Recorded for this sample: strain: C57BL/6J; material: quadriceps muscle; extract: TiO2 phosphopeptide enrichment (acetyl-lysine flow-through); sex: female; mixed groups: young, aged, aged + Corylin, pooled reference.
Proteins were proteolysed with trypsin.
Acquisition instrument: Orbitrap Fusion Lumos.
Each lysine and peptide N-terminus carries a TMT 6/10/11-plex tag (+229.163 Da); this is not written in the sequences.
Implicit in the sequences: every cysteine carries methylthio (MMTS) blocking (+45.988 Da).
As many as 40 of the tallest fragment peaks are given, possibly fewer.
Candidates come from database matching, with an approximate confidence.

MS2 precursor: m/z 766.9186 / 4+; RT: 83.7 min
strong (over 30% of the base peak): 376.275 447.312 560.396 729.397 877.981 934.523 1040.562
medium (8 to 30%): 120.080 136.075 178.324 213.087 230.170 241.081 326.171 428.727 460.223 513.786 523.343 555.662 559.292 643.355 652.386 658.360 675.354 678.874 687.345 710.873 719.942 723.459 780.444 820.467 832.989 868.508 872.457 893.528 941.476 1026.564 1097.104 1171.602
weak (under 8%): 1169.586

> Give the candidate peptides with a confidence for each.
DDVVAPDLDLKDLPDLCYLAK, 0.99

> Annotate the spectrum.
136.075  imm. Y
213.087  int(PD)
230.170  tag ion
326.171  int(PDL)
376.275  y1
447.312  y2
460.223  b2
559.292  b3
560.396  y3
658.360  b4
723.459  y4
729.397  b5
820.467  b11²⁺
872.457  y5
877.981  b12²⁺
934.523  b13²⁺
941.476  b7
1040.562  b15²⁺
1097.104  b16²⁺
1169.586  b9
1171.602  b17²⁺

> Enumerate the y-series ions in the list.
y1, y2, y3, y4 and y5.

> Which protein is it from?
Titin (Ttn, A2ASS6), residues 21764 to 21784.